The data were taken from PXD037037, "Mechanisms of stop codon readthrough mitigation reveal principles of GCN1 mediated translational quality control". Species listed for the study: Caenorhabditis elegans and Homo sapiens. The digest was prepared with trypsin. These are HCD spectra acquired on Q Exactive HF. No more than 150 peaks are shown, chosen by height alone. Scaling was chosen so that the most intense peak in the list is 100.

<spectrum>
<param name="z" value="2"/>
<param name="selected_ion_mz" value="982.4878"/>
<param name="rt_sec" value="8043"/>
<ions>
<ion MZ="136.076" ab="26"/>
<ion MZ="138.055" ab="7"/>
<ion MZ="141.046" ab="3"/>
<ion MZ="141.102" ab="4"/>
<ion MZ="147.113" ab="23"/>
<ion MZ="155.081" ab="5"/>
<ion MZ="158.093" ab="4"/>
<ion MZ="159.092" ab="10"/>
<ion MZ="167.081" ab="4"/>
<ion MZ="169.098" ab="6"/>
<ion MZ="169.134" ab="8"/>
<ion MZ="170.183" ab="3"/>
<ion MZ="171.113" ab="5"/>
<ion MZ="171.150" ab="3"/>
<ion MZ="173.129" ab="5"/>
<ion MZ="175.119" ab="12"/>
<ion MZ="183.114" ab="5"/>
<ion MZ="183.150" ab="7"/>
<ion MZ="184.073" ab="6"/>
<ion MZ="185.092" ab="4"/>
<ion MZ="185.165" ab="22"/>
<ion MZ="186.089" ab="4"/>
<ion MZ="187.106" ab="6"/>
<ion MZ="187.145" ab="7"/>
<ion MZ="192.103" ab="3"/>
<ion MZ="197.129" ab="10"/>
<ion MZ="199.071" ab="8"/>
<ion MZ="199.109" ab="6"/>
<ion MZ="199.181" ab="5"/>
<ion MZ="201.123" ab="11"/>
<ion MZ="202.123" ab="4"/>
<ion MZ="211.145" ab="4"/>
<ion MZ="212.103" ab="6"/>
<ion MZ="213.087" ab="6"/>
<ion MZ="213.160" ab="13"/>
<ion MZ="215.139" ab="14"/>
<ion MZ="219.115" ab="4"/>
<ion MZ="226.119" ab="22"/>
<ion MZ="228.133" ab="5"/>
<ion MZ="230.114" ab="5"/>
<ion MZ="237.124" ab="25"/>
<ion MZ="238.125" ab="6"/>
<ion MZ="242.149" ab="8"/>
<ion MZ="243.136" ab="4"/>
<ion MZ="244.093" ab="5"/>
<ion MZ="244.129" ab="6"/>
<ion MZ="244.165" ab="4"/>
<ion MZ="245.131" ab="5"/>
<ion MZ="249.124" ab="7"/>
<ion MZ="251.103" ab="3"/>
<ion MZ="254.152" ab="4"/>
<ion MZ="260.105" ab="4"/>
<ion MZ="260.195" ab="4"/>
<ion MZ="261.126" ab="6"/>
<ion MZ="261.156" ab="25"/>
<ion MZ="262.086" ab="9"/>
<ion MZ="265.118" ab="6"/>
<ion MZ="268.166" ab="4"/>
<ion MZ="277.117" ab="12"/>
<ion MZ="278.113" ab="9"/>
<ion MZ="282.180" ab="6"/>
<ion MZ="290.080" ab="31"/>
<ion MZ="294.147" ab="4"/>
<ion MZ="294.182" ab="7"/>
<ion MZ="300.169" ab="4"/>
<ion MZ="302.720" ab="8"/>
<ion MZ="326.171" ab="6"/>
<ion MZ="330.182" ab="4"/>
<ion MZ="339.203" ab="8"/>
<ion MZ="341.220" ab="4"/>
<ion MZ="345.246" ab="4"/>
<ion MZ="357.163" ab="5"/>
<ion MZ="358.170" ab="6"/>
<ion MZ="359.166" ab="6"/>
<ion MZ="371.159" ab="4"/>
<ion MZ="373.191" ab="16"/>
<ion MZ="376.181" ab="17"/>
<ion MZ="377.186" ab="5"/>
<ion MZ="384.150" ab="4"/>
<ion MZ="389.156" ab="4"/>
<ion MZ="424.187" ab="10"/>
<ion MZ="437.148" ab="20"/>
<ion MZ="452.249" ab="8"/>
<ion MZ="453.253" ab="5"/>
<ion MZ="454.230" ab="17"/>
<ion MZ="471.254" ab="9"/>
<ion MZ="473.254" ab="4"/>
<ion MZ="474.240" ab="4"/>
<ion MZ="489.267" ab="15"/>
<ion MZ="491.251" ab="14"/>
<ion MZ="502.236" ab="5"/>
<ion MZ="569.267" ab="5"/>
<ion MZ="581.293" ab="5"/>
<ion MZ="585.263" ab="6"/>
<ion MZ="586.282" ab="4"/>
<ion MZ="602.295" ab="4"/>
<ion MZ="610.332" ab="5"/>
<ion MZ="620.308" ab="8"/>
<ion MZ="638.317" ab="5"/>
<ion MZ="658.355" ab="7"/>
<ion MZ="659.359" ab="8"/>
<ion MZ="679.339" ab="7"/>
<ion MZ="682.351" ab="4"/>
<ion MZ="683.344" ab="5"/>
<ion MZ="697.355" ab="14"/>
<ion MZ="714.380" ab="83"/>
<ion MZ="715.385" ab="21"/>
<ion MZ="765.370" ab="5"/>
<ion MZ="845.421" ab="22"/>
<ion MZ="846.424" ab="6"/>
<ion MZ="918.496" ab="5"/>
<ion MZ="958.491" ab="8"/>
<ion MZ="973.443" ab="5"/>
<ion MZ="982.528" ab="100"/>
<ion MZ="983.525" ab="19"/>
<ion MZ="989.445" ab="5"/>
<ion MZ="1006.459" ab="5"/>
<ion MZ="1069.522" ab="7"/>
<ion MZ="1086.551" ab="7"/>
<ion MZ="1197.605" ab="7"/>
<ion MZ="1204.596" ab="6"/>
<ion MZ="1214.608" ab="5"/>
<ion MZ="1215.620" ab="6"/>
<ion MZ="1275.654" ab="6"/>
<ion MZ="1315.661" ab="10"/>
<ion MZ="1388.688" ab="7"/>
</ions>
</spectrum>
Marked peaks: 147.113: y1 | 261.156: y2 | 376.181: y3 | 489.267: y4 | 714.380: y6 | 845.421: y7 | 958.491: y8 | 1086.551: y9 | 1214.608: y10 | 1315.661: y11 | 213.160: b2 | 373.191: b3 | 502.236: b4 | 1006.459: b8 | 244.129: y2-NH3 | 358.170: y3-H2O | 471.254: y4-H2O | 697.355: y6-NH3 | 1069.522: y9-NH3 | 1197.605: y10-NH3 | 989.445: b8-NH3 | 185.165: a2 | 474.240: a4 | 339.203: internal PQI | 437.148: internal C[Carbamidomethyl]EF | 454.230: internal PQID | 377.186: y3 isotope | 715.385: y6 isotope | 846.424: y7 isotope | 1215.620: y10 isotope
Best match: LVC[Carbamidomethyl]EFTQQIMPQIDNK
Confidence: 99%
Calculated mass: 1962.9543 Da
Error: +3.4 ppm
Explained intensity: 36%
Bonds covered: 13 of 15
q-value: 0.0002
Order not fixed by the main ion series: L1-V2, P11-Q12